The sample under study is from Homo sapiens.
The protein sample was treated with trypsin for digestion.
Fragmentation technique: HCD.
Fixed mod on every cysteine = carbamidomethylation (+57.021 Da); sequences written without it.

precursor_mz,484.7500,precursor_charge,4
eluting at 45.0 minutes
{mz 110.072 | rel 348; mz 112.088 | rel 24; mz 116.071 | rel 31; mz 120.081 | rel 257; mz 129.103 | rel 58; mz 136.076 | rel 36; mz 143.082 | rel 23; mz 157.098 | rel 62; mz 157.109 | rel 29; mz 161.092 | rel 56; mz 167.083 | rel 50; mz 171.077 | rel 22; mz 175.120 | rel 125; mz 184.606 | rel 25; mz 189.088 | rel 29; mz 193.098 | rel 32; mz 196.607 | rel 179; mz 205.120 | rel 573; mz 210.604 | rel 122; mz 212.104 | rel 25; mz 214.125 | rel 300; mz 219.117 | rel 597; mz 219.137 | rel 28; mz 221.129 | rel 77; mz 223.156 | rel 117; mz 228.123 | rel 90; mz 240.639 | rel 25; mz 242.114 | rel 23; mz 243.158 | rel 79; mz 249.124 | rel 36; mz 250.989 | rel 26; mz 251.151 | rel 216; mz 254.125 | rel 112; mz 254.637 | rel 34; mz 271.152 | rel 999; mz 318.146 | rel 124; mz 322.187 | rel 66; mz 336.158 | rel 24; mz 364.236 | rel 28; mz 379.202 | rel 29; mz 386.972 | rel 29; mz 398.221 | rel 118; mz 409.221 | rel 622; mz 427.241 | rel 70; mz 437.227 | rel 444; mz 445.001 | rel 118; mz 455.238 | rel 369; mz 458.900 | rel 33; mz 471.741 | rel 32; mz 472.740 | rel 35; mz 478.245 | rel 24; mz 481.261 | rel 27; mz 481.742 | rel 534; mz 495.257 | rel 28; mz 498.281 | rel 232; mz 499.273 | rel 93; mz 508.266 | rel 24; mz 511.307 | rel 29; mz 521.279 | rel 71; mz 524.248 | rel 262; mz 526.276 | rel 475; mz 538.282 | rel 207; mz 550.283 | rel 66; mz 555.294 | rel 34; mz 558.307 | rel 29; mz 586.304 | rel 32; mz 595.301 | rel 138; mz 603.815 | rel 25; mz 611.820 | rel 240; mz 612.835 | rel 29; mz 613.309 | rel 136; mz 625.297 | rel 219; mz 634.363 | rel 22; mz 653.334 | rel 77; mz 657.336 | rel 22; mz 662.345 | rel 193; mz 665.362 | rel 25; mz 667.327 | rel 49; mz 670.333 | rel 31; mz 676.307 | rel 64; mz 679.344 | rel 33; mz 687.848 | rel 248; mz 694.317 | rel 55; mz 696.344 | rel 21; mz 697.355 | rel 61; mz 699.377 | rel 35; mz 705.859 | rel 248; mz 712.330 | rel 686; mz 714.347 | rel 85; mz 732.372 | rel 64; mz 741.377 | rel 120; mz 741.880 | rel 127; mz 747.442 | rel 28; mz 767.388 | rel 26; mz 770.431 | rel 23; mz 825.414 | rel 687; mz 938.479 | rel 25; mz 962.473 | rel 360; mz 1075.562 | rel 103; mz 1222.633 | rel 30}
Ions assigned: 110.07 -> imm. H, 112.09 -> imm. R-NH3, 120.08 -> imm. F, 157.11 -> y(1)-H2O, 161.09 -> int(ST-CO), 171.08 -> int(ST-H2O), 175.12 -> y(1), 184.61 -> b(3)²⁺, 189.09 -> int(ST), 212.10 -> int(NP), 219.12 -> b(4)-H2O²⁺, 221.13 -> int(TF-CO), 223.16 -> int(LH-CO), 228.12 -> b(4)²⁺, 243.16 -> a(2), 249.12 -> int(TF), 251.15 -> int(LH), 254.13 -> b(2)-NH3, 254.64 -> b(5)-H2O²⁺, 271.15 -> b(2), 318.15 -> int(STF-H2O), 322.19 -> y(2), 336.16 -> int(STF), 364.24 -> int(LHL), 398.22 -> int(FLH), 409.22 -> y(3), 427.24 -> a(4), 437.23 -> b(4)-H2O, 455.24 -> b(4), 472.74 -> y(8)-H2O²⁺, 481.74 -> y(8)²⁺, 498.28 -> a(5), 499.27 -> int(TFLH), 508.27 -> b(5)-H2O, 511.31 -> int(FLHL), 524.25 -> y(4), 526.28 -> b(5), 538.28 -> y(9)²⁺, 595.30 -> b(6)-H2O, 611.82 -> y(10)²⁺, 612.84 -> b(11)²⁺, 613.31 -> b(6), 625.30 -> y(5), 653.33 -> y(11)-H2O²⁺, 662.35 -> y(11)²⁺, 694.32 -> y(6)-H2O, 696.34 -> b(7)-H2O, 705.86 -> y(12)²⁺, 712.33 -> y(6), 732.37 -> y(13)-H2O²⁺, 741.38 -> y(13)²⁺, 741.88 -> y(13)²⁺ isotope, 825.41 -> y(7), 962.47 -> y(8), 1075.56 -> y(9), 1222.63 -> y(10)
Proposed sequence: RNPSASTFLHLSTN(deam)SFR - confident
Elemental formula: C84H130N26O27; Monoisotopic mass: 1934.9599 Da; Mass error: +5.7 ppm; Explained intensity: 78%; Cleavages seen: 15 of 16; Protein match: Hyaluronidase-2 (HYAL2, Q12891); Precursor neutral mass: 1934.971 Da; Order not shown by the fragments: R1-N2